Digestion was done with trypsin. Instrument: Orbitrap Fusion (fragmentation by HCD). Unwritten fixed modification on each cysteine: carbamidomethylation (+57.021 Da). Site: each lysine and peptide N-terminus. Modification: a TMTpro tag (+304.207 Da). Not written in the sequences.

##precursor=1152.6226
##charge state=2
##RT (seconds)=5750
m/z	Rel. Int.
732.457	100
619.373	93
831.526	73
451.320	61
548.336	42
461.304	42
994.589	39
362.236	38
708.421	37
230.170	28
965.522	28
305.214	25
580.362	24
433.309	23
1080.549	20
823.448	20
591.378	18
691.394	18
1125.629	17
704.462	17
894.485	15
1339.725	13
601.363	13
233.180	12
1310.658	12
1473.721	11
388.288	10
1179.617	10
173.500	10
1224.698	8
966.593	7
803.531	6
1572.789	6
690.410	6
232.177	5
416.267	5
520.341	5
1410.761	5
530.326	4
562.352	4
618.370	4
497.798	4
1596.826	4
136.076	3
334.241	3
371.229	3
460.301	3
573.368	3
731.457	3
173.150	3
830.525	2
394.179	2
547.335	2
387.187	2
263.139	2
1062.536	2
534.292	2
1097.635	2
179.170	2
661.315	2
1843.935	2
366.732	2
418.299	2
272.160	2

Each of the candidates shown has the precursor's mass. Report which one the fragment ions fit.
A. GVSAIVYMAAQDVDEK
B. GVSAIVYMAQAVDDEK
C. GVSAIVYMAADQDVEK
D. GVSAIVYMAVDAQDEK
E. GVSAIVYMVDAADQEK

It's E: GVSAIVYMVDAADQEK. b and y ions matched in the spectrum: 15 for A, 15 for B, 15 for C, 18 for D and 24 for E.

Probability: 99%
Fragment assignments: immonium Y 136.08, int VY 263.14, int SAI 272.16, whole tag 305.21, a1 334.24, b1 362.24, int VSAI 371.23, int VYM 394.18, a2 433.31, y1 451.32, b2 461.30, a3 520.34, b3-H2O 530.33, b3 548.34, y2-H2O 562.35, y2 580.36, a4 591.38, b4-H2O 601.36, b4 619.37, y3-H2O 690.41, y3-NH3 691.39, a5 704.46, y3 708.42, b5 732.46, a6 803.53, y4 823.45, b6 831.53, y5 894.49, y6 965.52, a7 966.59, b7 994.59, y7-H2O 1062.54, y7 1080.55, a8 1097.64, b8 1125.63, y8 1179.62, b9 1224.70, y9 1310.66, b10 1339.73, b11 1410.76, y10 1473.72, y11 1572.79, b13 1596.83, y14 1843.94